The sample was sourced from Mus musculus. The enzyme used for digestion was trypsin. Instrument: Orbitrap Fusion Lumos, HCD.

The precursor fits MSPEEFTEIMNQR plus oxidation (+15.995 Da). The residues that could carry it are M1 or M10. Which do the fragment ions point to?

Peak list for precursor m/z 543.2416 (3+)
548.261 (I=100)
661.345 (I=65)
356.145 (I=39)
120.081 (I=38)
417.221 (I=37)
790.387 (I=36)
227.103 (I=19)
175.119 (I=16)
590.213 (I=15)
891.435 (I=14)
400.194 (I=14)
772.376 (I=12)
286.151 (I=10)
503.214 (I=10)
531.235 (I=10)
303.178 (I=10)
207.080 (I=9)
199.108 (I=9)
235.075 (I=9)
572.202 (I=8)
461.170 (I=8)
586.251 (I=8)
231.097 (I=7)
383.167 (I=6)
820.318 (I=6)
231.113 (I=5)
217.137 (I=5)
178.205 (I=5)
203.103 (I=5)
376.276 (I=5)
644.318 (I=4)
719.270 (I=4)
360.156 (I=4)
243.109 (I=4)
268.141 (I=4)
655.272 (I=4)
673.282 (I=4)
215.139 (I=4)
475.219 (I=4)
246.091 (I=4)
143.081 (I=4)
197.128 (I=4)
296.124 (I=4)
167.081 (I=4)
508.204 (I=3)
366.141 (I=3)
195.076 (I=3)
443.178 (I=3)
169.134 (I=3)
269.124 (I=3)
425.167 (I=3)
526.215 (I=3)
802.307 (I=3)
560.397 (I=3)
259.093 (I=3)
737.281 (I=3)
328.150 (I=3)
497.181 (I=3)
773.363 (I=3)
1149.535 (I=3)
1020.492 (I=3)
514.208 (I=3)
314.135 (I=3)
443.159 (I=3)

A modification at M1 accounts for y(4) at 548.261, y(5) at 661.345 and y(6) at 790.387, whereas one at M10 does not. The modified site is M1, giving M(+15.99)SPEEFTEIMNQR.

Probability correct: 0.99
Fragment assignments:
y(1)	175.119
y(2)	303.178
y(3)	417.221
y(4)	548.261
y(5)	661.345
y(6)	790.387
y(7)	891.435
b(2)	235.075
b(4)	461.170
b(5)	590.213
b(6)	737.281
y(2)-NH3	286.151
y(3)-NH3	400.194
y(4)-NH3	531.235
y(5)-NH3	644.318
y(6)-H2O	772.376
y(6)-NH3	773.363
y(8)-H2O	1020.492
y(9)-H2O	1149.535
b(4)-H2O	443.159
b(5)-CH4SO	526.215
b(5)-H2O	572.202
b(6)-CH4SO	673.282
b(6)-H2O	719.270
b(7)-H2O	820.318
a(2)	207.080
internal-PE-CO	199.108
internal-TE-CO	203.103
internal-PE	227.103
internal-TE	231.097
internal-NQ	243.109
internal-MN	246.091
internal-EE	259.093
internal-SPE-H2O	296.124
internal-SPE	314.135
internal-PEE	356.145
internal-SPEE	443.178
internal-TEIM	475.219
internal-PEEF	503.214
imm(F)	120.081